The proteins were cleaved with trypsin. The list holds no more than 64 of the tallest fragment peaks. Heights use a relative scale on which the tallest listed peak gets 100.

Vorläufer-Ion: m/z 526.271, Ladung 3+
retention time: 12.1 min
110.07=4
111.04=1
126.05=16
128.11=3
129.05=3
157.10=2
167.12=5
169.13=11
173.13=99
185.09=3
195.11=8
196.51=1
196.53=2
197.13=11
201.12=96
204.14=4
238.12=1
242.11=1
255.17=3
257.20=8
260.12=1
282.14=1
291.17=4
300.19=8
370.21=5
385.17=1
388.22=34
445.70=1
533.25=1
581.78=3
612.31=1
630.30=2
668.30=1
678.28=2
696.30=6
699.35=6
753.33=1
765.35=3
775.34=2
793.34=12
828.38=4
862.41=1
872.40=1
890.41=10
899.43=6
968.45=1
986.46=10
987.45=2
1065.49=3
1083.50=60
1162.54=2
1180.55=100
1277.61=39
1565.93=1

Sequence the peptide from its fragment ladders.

In neutral form, the 3+ precursor at m/z 526.271 has a mass of 1575.791 Da.

Reading from the C-terminal end, the y series starts at water plus a proton (19.018):
y2 204.14: +185.12 = a mass that would fit G + K
y3 291.17: +87.03 = S
y4 388.22: +97.05 = P
y6 612.31: +224.09 = a mass that would fit H + S
y7 699.35: +87.04 = S
y8 828.38: +129.03 = E
y9 899.43: +71.05 = A
y10 986.46: +87.03 = S
y11 1083.50: +97.04 = P
y12 1180.55: +97.05 = P
y13 1277.61: +97.06 = P
Difference between MH+ and the last y ion: 299.19 = a gap (residues unknown)

b ions: N-terminus first, starting mass one proton (1.007):
b2 201.12: +200.11 = a mass that would fit L/I + S, or T + V
b3 300.19: +99.07 = V

These steps get as far as (200.11 Da)VPPPSAES(224.09 Da)PS(185.12 Da), leaving the gaps open.

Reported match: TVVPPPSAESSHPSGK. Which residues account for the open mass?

TV accounts for the 200.11 gap (calc. 200.116).
SH accounts for the 224.09 gap (calc. 224.091).
GK accounts for the 185.12 gap (calc. 185.116).
Whole peptide: calculated 1575.789 Da, measured 1575.791.

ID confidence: 0.99
Explained peaks: 110.07: immonium H | 157.10: internal PS-CO | 167.12: internal PP-CO | 169.13: internal VP-CO | 173.13: a2 | 185.09: internal PS | 195.11: internal PP | 197.13: internal VP | 201.12: b2 | 204.14: y2 | 242.11: internal PSG | 282.14: internal PPS | 291.17: y3 | 300.19: b3 | 370.21: y4-H2O | 385.17: internal PSAE | 388.22: y4 | 533.25: y11-H2O++ | 581.78: y12-H2O++ | 612.31: y6 | 630.30: y13-H2O++ | 699.35: y7 | 828.38: y8 | 899.43: y9 | 968.45: y10-H2O | 986.46: y10 | 1065.49: y11-H2O | 1083.50: y11 | 1162.54: y12-H2O | 1180.55: y12 | 1277.61: y13